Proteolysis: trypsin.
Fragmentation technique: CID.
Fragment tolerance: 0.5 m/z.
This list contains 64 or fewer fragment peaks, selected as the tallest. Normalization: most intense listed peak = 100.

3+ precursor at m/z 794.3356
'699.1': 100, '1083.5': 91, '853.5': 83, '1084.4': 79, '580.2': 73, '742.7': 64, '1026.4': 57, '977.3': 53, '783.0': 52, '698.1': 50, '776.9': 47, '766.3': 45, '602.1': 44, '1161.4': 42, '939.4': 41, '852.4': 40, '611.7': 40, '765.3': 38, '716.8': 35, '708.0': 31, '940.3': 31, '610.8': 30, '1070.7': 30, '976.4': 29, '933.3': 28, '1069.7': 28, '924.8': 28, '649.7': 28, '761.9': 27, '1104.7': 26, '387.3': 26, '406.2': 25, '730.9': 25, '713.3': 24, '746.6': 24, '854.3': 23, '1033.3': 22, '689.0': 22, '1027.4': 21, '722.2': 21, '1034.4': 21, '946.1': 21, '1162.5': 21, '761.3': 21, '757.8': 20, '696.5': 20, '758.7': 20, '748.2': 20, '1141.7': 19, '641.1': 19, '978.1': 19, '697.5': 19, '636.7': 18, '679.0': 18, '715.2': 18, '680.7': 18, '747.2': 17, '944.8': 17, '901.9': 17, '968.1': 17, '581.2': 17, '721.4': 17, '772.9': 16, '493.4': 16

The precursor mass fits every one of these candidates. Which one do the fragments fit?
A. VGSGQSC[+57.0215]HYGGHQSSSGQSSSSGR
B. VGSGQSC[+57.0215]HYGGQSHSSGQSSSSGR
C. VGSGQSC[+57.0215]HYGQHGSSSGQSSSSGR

Answer C: VGSGQSC[+57.0215]HYGQHGSSSGQSSSSGR. Matches among the b and y ions: 17 for A, 16 for B and 21 for C.

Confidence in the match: 0.99
Fragment annotation: y4 406.2; y6 580.2; y8 765.3; y9 852.4; y10 939.4; y11 1026.4; y12 1083.5; y13++ 610.8; y17++ 853.5; y18++ 933.3; y19++ 977.3; y21++ 1069.7; y23++ 1141.7; b9 976.4; b11 1161.4; b12++ 649.7; b19++ 944.8; y6 13C 581.2; y10 13C 940.3; y11 13C 1027.4; y12 13C 1084.4; b11 13C 1162.5